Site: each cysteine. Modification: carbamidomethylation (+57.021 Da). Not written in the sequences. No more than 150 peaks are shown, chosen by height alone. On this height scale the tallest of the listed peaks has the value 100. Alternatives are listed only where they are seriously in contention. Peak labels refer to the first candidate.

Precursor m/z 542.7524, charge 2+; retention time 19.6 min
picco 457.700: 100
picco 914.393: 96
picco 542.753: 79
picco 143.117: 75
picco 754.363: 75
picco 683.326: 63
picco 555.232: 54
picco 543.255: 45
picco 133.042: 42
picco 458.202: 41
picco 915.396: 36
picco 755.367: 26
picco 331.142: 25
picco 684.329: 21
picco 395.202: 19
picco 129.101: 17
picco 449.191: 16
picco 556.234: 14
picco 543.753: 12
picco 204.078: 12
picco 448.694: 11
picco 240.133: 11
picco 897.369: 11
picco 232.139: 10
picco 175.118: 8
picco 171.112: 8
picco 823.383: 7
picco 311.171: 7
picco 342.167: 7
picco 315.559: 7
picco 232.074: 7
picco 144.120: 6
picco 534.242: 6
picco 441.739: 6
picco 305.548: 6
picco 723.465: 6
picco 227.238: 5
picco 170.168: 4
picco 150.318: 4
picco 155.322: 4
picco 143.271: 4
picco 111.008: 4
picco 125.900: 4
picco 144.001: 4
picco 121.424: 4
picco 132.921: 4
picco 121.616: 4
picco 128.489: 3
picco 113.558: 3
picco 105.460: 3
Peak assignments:
133.042 → immonium C(cam)
143.117 → a2
144.120 → a2 M+1
171.112 → b2
175.118 → y1
204.078 → int(CA-CO)
232.074 → int(CA)
232.139 → y2
331.142 → b3
342.167 → y5 2+
395.202 → y3
449.191 → y7-NH3 2+
457.700 → y7 2+
458.202 → y7 2+ M+1
534.242 → parent-NH3 2+
542.753 → parent 2+
543.255 → parent 2+ M+1
543.753 → parent 2+ M+2
555.232 → y4
556.234 → y4 M+1
683.326 → y5
684.329 → y5 M+1
754.363 → y6
755.367 → y6 M+1
897.369 → y7-NH3
914.393 → y7
915.396 → y7 M+1
Likeliest peptide: GICAKCYGR - 0.99
Molecular formula: C44H73N15O13S2
Calculated monoisotopic mass: 1083.4954 Da
Precursor mass error: -4.7 ppm
Share of listed intensity explained: 87%

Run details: The analysed material came from Flavobacterium johnsoniae UW101. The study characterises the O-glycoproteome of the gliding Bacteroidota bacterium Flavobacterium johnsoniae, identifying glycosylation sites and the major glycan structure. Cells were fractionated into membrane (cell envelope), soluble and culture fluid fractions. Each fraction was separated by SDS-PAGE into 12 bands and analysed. Sample details: strain: UW101; material: soluble fraction; extract: SDS-PAGE gel bands, trypsin digest. enzyme=trypsin. Mass spectrometer: Orbitrap Fusion Lumos.